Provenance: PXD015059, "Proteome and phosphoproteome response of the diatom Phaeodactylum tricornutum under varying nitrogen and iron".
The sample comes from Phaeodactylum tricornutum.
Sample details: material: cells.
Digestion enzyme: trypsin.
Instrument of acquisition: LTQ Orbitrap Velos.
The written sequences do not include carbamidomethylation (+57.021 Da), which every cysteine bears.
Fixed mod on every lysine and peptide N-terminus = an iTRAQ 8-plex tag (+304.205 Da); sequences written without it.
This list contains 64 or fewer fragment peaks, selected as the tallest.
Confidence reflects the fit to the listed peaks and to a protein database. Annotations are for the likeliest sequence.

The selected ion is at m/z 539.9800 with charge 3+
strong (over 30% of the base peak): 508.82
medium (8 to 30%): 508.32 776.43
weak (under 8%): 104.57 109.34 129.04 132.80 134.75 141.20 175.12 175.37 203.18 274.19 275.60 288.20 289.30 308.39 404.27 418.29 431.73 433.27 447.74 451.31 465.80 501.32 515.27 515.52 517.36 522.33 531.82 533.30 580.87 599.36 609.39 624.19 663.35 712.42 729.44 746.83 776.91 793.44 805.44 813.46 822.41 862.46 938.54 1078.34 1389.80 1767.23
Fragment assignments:
  451.31 y1
  813.46 y5
  404.27 b1
  517.36 b2
  805.44 b4
  862.46 b5
Rank 1: VICQGFTGK
Confidence in the match: probable, 90%
Could also be: none in contention
Modifications: only the fixed ones | Intensity explained: 7% | Source protein: Uncharacterized protein (PTTT1_LOCUS13858, A0A8J9X0X7) | Location: 15-23 | Taxon: Phaeodactylum tricornutum | Measured neutral mass: 1616.918 Da | Residues whose order the peaks leave open: C3-Q4, F6-G8